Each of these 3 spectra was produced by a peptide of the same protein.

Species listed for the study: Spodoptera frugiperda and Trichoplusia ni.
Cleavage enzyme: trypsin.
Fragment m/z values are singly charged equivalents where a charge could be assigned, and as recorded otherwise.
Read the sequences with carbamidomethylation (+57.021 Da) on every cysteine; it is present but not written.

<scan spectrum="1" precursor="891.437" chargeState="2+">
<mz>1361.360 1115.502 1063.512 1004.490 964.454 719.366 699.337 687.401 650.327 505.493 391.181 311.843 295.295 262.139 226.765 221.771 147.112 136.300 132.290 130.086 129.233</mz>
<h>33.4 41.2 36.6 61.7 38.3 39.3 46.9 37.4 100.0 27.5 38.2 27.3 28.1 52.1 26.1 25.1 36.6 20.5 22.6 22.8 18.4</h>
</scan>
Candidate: LAAEHQQGEVTNLEDK
Reliability: very strong
Peak identities: {"147.112": "y1", "262.139": "y2", "391.181": "y3", "719.366": "y6", "1004.490": "y9", "699.337": "y12++", "650.327": "b6", "964.454": "b9", "1063.512": "b10", "130.086": "y1-NH3", "1115.502": "y10-NH3"}

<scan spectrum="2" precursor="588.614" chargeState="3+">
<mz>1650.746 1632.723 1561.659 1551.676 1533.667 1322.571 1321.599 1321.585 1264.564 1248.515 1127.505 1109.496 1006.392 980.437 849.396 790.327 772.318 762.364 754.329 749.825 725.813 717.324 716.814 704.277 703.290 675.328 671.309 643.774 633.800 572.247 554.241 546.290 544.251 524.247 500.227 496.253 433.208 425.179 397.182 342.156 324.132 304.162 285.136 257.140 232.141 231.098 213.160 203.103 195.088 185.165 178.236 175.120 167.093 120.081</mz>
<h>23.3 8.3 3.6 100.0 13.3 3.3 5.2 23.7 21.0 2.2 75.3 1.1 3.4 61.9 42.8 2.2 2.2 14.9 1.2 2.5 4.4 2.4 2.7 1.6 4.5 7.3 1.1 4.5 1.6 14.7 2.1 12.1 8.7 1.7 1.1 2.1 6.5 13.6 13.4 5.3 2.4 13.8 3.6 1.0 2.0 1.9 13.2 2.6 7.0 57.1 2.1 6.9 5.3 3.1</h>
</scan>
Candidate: LVTEGHFMSSEIEER
Reliability: very strong
Peak identities: {"175.120": "y1", "304.162": "y2", "433.208": "y3", "546.290": "y4", "675.328": "y5", "762.364": "y6", "849.396": "y7", "980.437": "y8", "1127.505": "y9", "1264.564": "y10", "1321.585": "y11", "725.813": "y12++", "1551.676": "y13", "1650.746": "y14", "213.160": "b2", "1109.496": "y9-H2O", "716.814": "y12-H2O++", "1533.667": "y13-H2O", "1632.723": "y14-H2O", "185.165": "a2", "167.093": "internal-GH-CO", "195.088": "internal-GH", "203.103": "internal-TE-CO", "231.098": "internal-TE", "257.140": "internal-HF-CO", "285.136": "internal-HF", "324.132": "internal-EGH", "342.156": "internal-GHF", "425.179": "internal-TEGH", "120.081": "Imm-F"}

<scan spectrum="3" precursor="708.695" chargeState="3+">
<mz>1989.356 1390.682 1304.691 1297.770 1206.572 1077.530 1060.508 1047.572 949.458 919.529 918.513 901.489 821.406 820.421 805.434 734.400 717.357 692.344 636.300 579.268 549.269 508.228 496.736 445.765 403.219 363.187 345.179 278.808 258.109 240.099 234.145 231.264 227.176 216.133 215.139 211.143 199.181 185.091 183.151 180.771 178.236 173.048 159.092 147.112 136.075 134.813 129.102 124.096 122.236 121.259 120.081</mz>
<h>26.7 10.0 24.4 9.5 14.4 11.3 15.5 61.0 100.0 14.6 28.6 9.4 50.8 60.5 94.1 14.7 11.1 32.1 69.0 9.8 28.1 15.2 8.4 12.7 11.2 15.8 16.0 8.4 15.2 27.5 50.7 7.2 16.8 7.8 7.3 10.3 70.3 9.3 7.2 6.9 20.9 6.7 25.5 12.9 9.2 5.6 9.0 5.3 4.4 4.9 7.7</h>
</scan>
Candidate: LLNQHQALEQELASWESK
Reliability: very strong
Peak identities: {"147.112": "y1", "234.145": "y2", "363.187": "y3", "549.269": "y4", "636.300": "y5", "820.421": "y7", "949.458": "y8", "1077.530": "y9", "1206.572": "y10", "1390.682": "y12", "227.176": "b2", "734.400": "b6", "805.434": "b7", "403.219": "b7++", "918.513": "b8", "1047.572": "b9", "129.102": "y1-H2O", "216.133": "y2-H2O", "345.179": "y3-H2O", "1060.508": "y9-NH3", "717.357": "b6-NH3", "901.489": "b8-NH3", "199.181": "a2", "240.099": "internal-EQ-H2O", "258.109": "internal-EQ", "508.228": "internal-NQHQ", "159.092": "Imm-W"}

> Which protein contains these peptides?
Spectrin beta chain, non-erythrocytic 1 isoform X1 (LOC113507246, A0A7E5WZP3, Trichoplusia ni).